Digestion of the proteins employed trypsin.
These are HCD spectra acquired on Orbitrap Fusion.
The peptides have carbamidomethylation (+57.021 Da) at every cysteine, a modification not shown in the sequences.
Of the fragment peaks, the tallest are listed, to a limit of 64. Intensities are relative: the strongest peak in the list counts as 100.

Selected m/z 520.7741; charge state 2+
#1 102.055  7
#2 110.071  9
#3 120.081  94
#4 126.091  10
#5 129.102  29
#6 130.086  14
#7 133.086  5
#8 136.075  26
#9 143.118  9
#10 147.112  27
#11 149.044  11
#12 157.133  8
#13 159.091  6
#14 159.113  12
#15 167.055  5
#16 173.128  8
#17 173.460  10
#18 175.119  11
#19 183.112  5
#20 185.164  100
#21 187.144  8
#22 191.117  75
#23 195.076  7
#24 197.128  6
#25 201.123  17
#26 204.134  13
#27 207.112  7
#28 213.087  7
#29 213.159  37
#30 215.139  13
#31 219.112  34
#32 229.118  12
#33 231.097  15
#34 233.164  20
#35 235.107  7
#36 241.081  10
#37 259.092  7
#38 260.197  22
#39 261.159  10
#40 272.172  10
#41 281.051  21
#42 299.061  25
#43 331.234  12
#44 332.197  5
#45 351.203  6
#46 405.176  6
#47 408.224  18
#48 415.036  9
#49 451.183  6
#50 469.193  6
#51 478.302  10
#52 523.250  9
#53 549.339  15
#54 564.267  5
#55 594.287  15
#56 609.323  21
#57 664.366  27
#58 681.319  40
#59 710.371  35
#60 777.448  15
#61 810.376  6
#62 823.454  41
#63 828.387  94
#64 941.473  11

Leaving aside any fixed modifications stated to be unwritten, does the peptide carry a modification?
The answer is no.

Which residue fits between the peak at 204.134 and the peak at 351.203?
Gap of 147.069 observed, consistent with residue mass 147.068 for phenylalanine (F).

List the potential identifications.
VLFSADGFGK
Probability: 99%

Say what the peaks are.
immonium F	120.08
y1-H2O	129.10
y1-NH3	130.09
y1	147.11
a2	185.16
y2	204.13
internal FS-CO	207.11
b2	213.16
internal LF-CO	233.16
internal FS	235.11
internal LF	261.16
y3	351.20
y4	408.22
y5	523.25
y6	594.29
y7	681.32
y8-H2O	810.38
y8	828.39
y9	941.47

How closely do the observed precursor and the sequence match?
Calc. m/z 520.7742, error -0.2 ppm.